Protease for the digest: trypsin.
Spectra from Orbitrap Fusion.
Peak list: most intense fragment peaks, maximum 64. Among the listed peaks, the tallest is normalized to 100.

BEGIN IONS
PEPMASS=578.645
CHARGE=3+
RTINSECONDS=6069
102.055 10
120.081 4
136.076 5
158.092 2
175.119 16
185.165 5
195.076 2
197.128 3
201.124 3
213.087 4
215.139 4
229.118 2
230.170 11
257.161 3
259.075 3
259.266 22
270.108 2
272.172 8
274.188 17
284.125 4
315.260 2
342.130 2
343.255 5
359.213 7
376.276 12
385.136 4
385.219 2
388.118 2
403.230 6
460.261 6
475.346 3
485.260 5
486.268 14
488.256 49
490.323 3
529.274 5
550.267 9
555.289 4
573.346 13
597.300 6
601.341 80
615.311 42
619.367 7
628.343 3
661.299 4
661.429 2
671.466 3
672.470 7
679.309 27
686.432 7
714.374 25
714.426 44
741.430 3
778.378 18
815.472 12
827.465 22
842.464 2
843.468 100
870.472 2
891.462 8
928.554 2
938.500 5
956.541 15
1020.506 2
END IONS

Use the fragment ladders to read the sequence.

Charge 3+ and m/z 578.645 put the neutral mass of the precursor at 1732.913 Da.

For the y series, read from the C-terminus and start from water plus a proton (19.018):
y1 175.119: +156.101 = R
y2 274.188: +99.069 = V
y3 403.230: +129.042 = E
y4 550.267: +147.037 = M(+15.99)
y5 679.309: +129.042 = E
y6 778.378: +99.069 = V
y7 891.462: +113.084 = L/I
y8 1020.506: +129.044 = E
Between the last y ion and the whole peptide (MH+): 713.41 = unidentified residues

b series, read from the N-terminus, starting from a proton (1.007):
b1 359.213: +358.206 = E with the terminal +229.16
b2 488.256: +129.043 = E
b3 601.341: +113.085 = L/I
b4 714.426: +113.085 = L/I
b5 843.468: +129.042 = E

Assigned peptide (tmt)-EELLELVEM(ox)EVR, theoretical mass 1732.912 Da. Note that the steps do not separate L from I.

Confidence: 99%
Fragment ions: {"102.055": "imm E", "158.092": "y1-NH3", "175.119": "y1", "201.124": "VE-CO internal", "229.118": "VE internal", "230.170": "tag ion", "257.161": "y2-NH3", "274.188": "y2", "359.213": "b1", "385.219": "y3-H2O", "403.230": "y3", "460.261": "a2", "485.260": "ELLE internal", "486.268": "y4-CH4SO", "488.256": "b2", "550.267": "y4", "573.346": "a3", "601.341": "b3", "615.311": "y5-CH4SO", "661.299": "y5-H2O", "679.309": "y5", "686.432": "a4", "714.374": "y6-CH4SO", "714.426": "b4", "778.378": "y6", "815.472": "a5", "827.465": "y7-CH4SO", "843.468": "b5", "891.462": "y7", "1020.506": "y8"}